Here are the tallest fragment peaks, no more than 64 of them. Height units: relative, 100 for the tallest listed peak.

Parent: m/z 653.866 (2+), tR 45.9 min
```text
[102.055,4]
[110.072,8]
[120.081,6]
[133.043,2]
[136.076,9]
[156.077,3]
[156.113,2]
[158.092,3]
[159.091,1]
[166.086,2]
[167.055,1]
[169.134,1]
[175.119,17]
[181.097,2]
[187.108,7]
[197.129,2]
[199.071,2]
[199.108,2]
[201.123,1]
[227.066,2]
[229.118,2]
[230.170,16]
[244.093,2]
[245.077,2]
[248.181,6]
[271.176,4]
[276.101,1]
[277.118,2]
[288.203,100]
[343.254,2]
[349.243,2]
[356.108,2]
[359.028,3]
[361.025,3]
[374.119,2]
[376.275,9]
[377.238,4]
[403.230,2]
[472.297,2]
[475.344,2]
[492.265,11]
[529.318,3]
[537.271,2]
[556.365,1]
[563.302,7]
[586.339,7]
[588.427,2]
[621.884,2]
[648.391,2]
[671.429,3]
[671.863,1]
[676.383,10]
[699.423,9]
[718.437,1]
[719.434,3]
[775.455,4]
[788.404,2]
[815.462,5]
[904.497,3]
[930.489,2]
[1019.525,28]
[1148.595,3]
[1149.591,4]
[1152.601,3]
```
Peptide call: [+229.1629]-FN[+0.9840]AIVEDIR
Match confidence: high
Mods: a TMT 6/10/11-plex tag on the N-terminus and deamidation on N2
Formula: C56[13C]4H96N13[15N]O18
Calculated monoisotopic mass: 1305.7132 Da
Share of listed intensity explained: 65%
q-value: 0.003
Source protein: Protein translocase subunit SecA (secA, A0A6P1ZP92)
Taxon: Oceanidesulfovibrio marinus
Assigned peaks:
102.055 E immonium
120.081 F immonium
158.092 y(1)-NH3
175.119 y(1)
201.123 int. VE-CO
227.066 int. ED-H2O
229.118 int. VE
230.170 whole tag
245.077 int. ED
271.176 y(2)-NH3
288.203 y(2)
349.243 a(1)
377.238 b(1)
403.230 y(3)
492.265 b(2)
563.302 b(3)
648.391 a(4)
676.383 b(4)
775.455 b(5)
815.462 y(7)
904.497 b(6)
930.489 y(8)
1019.525 b(7)

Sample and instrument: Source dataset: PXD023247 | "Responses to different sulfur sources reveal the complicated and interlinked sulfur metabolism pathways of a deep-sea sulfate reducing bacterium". Sample organism: Oceanidesulfovibrio marinus. Recorded for this sample: run type: fraction series; strain: CS1; material: cells. The sample was digested using trypsin. The mass spectrometer used was Q Exactive Plus, with HCD as the fragmentation method.